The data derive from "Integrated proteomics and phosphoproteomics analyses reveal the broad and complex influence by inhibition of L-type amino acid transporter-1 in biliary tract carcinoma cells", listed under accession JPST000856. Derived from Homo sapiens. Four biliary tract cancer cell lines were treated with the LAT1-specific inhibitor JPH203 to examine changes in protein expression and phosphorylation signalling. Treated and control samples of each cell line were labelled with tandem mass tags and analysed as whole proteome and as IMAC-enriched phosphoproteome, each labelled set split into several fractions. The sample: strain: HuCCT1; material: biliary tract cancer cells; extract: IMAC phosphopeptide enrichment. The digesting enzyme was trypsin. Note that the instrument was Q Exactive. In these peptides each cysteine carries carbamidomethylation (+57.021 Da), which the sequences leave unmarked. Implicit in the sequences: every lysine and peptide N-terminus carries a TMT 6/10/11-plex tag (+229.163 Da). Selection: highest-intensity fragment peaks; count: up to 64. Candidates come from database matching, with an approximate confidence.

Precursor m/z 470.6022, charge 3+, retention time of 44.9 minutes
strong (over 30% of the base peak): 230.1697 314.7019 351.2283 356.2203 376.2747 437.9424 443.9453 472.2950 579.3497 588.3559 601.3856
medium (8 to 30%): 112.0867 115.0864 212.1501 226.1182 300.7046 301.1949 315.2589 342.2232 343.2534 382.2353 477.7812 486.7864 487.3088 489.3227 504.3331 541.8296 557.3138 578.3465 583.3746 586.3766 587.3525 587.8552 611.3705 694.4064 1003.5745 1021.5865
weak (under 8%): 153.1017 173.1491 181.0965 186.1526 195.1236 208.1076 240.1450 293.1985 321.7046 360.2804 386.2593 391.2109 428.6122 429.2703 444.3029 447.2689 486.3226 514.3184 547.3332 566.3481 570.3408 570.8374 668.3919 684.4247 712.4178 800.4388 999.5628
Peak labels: 376.27 -> y(1) +K, 504.33 -> y(2) +Q, 601.39 -> y(3) +P, 301.19 -> y(3)++, 343.25 -> b(1) +L, 472.30 -> b(2) +E, 314.70 -> b(3)++ +R, 486.32 -> y(2)-H2O, 487.31 -> y(2)-NH3, 583.37 -> y(3)-H2O, 684.42 -> y(4)-H3PO4, 611.37 -> b(3)-NH3, 356.22 -> b(4)-H3PO4++, 315.26 -> a(1), 444.30 -> a(2), 437.94 -> precursor-H3PO4+++, 112.09 -> immonium R-NH3, 230.17 -> tag ion
Ranked matches:
1) LERT(+79.97)PQK: 99%
Formula: C53[13C]8H107N14[15N]2O19P; Monoisotopic mass: 1408.7845 Da; Precursor error: +0.2 ppm; Cleavages seen: 6 of 6; Protein match: Replication factor C subunit 1 (RFC1, P35251); Position in protein: 503-509; Measured neutral mass: 1408.785 Da; Residues whose order the peaks leave open: none